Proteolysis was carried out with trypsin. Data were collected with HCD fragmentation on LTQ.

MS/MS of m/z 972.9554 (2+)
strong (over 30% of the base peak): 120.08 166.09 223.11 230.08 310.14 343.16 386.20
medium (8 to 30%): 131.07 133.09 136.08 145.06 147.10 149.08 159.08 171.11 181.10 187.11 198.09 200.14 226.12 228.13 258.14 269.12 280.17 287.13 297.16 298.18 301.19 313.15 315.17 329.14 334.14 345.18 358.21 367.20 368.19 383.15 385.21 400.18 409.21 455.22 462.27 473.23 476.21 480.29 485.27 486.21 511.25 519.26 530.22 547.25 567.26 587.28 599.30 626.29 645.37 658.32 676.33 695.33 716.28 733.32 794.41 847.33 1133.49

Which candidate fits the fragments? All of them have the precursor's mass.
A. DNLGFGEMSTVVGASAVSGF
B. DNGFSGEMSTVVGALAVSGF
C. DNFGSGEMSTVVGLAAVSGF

A
Matched b and y fragment ions: 11 for A, 5 for B and 5 for C.

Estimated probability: 0.99
Ions assigned:
166.09: y1 +F
223.11: y2 +G
310.14: y3 +S
409.21: y4 +V
695.33: y8
794.41: y9 +V
230.08: b2 +DN
343.16: b3 +L
400.18: b4 +G
547.25: b5 +F
733.32: b7 +GE
383.15: b4-NH3
530.22: b5-NH3
716.28: b7-NH3
847.33: b8-NH3
1133.49: b11-H2O
315.17: a3
519.26: a5
145.06: int SG
159.08: int AS
171.11: int LG
187.11: int VS
200.14: int NL-CO
228.13: int NL
258.14: int SAV
287.13: int GASA
334.14: int FGE
345.18: int SAVS
120.08: immonium F